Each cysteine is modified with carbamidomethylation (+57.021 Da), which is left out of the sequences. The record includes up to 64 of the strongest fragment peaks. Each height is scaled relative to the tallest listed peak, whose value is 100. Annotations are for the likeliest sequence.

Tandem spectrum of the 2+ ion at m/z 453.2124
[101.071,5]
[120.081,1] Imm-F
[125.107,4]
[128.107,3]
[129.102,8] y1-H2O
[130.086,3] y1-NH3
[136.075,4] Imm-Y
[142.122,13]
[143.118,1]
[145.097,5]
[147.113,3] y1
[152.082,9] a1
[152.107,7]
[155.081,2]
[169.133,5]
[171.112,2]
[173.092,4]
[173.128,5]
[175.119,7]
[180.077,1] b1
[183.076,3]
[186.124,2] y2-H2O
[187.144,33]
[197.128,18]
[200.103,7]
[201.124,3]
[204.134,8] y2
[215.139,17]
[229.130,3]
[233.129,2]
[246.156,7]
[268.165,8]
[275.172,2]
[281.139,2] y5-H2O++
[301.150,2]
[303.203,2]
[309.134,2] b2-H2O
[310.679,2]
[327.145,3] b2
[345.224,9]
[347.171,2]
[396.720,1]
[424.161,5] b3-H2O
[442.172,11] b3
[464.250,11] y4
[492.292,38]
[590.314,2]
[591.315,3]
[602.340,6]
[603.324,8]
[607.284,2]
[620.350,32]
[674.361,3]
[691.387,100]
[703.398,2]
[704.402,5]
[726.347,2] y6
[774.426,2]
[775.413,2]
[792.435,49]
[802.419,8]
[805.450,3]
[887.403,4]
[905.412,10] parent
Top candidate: [+42.0106]-HFDPYGK (40%)
Observed mass: 904.410 Da

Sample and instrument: Species: Nicotiana benthamiana. The sample: material: leaf nuclear fractions and isolated Cajal bodies; extract: fluorescence-activated sorted nuclei and particles, crosslink reversed; method: label-free, Orbitrap Exploris 480, top20 HCD; pooled peak list. The protein sample was treated with trypsin for digestion. Fragments with a clear isotope pattern were recalculated as singly charged ions.